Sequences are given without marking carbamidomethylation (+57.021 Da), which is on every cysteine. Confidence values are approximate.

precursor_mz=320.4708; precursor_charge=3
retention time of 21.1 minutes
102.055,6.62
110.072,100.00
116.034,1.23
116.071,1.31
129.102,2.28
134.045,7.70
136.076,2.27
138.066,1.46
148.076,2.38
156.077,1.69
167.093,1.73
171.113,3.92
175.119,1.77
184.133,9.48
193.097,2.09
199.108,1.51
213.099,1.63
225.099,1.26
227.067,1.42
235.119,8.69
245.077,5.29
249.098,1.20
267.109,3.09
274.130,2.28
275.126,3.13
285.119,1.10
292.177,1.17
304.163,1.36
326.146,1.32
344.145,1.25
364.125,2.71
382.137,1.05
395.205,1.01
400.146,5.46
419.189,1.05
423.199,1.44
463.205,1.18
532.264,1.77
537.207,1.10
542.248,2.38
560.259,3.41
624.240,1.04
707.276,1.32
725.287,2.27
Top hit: HPTSHHED, 99%
Modifications: none | Molecular formula: C39H54N14O15 | Error: +1.3 ppm | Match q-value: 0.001 | Protein match: Filaggrin (FLG, P20930) | Protein positions: 3577-3584 | Organism: Homo sapiens | Precursor neutral mass: 958.391 Da | Peptide ends: one end was not made by the enzyme
Assignments: y1 +D = 134.045; y3 +HE = 400.146; y4 +H = 537.207; y5 +S = 624.240; y6 +T = 725.287; b2 +HP = 235.119; b4 +TS = 423.199; b5 +H = 560.259; y1-H2O = 116.034; y2-H2O = 245.077; y3-H2O = 382.137; y6-H2O = 707.276; b5-H2O = 542.248; a4 = 395.205; a5 = 532.264; int. PT-CO = 171.113; int. PT = 199.108; int. SH = 225.099; int. HE-H2O = 249.098; int. HE = 267.109; int. HH = 275.126; int. TSH = 326.146; int. TSHH = 463.205; imm. E = 102.055; imm. H = 110.072

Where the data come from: The sample material stems from Homo sapiens. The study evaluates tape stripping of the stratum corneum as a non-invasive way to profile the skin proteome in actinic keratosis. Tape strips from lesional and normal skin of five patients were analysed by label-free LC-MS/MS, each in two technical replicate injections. Experimental condition: material: skin stratum corneum (tape strip); clinical group: normal skin. The proteins had been digested by trypsin. Setup: Q Exactive, HCD.